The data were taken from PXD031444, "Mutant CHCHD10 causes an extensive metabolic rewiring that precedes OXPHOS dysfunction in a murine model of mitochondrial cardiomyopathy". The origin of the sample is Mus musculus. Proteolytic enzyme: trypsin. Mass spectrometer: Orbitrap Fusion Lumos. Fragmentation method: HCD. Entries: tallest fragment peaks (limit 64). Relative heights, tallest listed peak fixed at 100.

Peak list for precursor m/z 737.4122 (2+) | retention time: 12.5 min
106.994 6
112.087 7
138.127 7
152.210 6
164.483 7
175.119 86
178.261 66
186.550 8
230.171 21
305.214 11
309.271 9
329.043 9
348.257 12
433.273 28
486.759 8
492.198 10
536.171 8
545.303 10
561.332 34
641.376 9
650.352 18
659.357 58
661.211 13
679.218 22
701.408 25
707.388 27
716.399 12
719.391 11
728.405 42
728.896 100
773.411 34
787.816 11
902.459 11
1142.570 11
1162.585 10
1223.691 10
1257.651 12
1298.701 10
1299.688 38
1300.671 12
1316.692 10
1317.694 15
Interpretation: [TMTpro]-QQPDEQLRR
Assignment confidence: fairly high
Could also be: n/a
Mods: a TMTpro tag on the N-terminus | Molecular formula: C55[13C]7H105N19[15N]2O20 | Monoisotopic mass: 1472.8020 Da | Cleavages seen: 5 of 8 | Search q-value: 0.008 | From protein: Heterogeneous nuclear ribonucleoprotein L (Hnrnpl, Q8R081) | Neutral mass: 1472.810 Da | Residues the ladder does not order: P3-D4, Q6-R8
Fragment annotation:
Imm-R-NH3	112.087
y1	175.119
cleaved tag	305.214
b1	433.273
b2	561.332
b8++	650.352
y5	701.408
p-H2O++	728.405
p-NH3++	728.896
b4	773.411
b5	902.459
b8	1299.688